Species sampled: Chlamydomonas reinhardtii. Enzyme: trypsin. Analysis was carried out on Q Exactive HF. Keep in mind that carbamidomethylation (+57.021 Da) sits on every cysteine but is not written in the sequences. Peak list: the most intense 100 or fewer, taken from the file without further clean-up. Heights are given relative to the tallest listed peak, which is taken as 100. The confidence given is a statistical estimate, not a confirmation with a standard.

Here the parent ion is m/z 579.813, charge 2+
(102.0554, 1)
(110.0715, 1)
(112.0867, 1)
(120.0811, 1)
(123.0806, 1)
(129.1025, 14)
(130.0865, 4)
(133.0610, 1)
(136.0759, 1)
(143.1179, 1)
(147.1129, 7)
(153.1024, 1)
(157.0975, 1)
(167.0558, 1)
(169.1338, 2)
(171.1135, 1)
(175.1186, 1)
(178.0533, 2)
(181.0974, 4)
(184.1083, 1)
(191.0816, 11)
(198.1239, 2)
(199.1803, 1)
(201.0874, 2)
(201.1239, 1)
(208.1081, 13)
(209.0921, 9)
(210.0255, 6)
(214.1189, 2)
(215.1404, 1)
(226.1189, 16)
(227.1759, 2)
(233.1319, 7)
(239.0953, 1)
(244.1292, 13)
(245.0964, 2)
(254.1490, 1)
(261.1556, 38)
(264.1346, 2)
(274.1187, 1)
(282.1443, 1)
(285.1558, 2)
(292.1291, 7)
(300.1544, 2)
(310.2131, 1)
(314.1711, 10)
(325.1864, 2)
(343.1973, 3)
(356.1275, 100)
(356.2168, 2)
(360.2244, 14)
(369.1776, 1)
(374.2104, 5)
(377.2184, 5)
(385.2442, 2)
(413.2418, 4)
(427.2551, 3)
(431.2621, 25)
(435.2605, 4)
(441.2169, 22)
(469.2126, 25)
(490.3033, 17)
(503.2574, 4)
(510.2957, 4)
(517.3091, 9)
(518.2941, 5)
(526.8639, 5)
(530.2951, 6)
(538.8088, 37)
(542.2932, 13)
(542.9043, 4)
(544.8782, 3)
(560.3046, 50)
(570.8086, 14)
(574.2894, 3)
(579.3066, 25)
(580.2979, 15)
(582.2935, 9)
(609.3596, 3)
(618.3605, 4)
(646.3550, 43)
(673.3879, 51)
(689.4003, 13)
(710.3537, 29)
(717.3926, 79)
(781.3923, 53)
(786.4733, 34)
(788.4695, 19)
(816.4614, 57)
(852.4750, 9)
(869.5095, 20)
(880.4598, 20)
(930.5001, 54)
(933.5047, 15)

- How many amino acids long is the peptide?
  Residues: 10.

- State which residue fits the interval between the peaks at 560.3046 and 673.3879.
  The separation is 113.0833, consistent with leucine or isoleucine (L/I) at residue mass 113.0841.

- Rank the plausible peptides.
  {"QPM(+15.99)LLEAVNK": 0.99}

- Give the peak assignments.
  [(147.1129, "y1"), (261.1556, "y2"), (360.2244, "y3"), (431.2621, "y4"), (560.3046, "y5"), (673.3879, "y6"), (786.4733, "y7"), (933.5047, "y8"), (226.1189, "b2"), (129.1025, "y1-H2O"), (130.0865, "y1-NH3"), (244.1292, "y2-NH3"), (343.1973, "y3-NH3"), (542.2932, "y5-H2O"), (869.5095, "y8-CH4SO"), (208.1081, "b2-H2O"), (209.0921, "b2-NH3"), (356.1275, "b3-NH3"), (469.2126, "b4-NH3"), (582.2935, "b5-NH3"), (710.3537, "b6-H2O"), (781.3923, "b7-H2O"), (880.4598, "b8-H2O"), (198.1239, "a2"), (570.8086, "precursor-H2O^2+"), (143.1179, "internal-AV-CO"), (171.1135, "internal-AV"), (199.1803, "internal-LL-CO"), (201.0874, "internal-EA"), (214.1189, "internal-VN"), (227.1759, "internal-LL"), (245.0964, "internal-PM(+15.99)"), (282.1443, "internal-EAV-H2O"), (285.1558, "internal-AVN"), (300.1544, "internal-EAV"), (314.1711, "internal-LEA"), (356.2168, "internal-LLE"), (374.2104, "internal-M(+15.99)LL"), (413.2418, "internal-LEAV"), (427.2551, "internal-LLEA"), (503.2574, "internal-M(+15.99)LLE"), (102.0554, "immonium E")]

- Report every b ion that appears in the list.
  b2.

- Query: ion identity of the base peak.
  The peak at m/z 356.1275 comes from b3-NH3, that is, the first 3 residues (QPM), charge 1+ after loss of ammonia.